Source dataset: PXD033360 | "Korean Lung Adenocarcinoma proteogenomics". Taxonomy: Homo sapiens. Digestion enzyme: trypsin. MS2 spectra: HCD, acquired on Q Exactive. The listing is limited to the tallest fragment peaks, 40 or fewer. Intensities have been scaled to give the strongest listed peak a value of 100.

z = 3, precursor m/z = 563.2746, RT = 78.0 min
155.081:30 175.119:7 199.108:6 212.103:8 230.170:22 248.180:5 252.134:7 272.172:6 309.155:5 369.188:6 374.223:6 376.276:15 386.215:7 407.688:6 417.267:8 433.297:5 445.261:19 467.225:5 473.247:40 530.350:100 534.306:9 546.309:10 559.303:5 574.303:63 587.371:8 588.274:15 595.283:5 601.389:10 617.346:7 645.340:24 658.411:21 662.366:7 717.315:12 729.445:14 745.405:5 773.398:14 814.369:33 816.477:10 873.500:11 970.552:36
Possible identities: {"[+229.1629]-SGAEAQTPEDSPNR": "very strong"}
Monoisotopic mass: 1686.8012 Da | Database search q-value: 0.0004
Explained peaks: 175.119 (y1 +R), 386.215 (y3 +PN), 473.247 (y4 +S), 588.274 (y5 +D), 717.315 (y6 +E), 814.369 (y7 +P), 407.688 (y7++), 374.223 (b2 +[+229.1629]-SG), 445.261 (b3 +A), 574.303 (b4 +E), 645.340 (b5 +A), 773.398 (b6 +Q), 369.188 (y3-NH3), 417.267 (a3), 546.309 (a4), 617.346 (a5), 745.405 (a6), 199.108 (int(TP)), 212.103 (int(PN)), 230.170 (whole tag)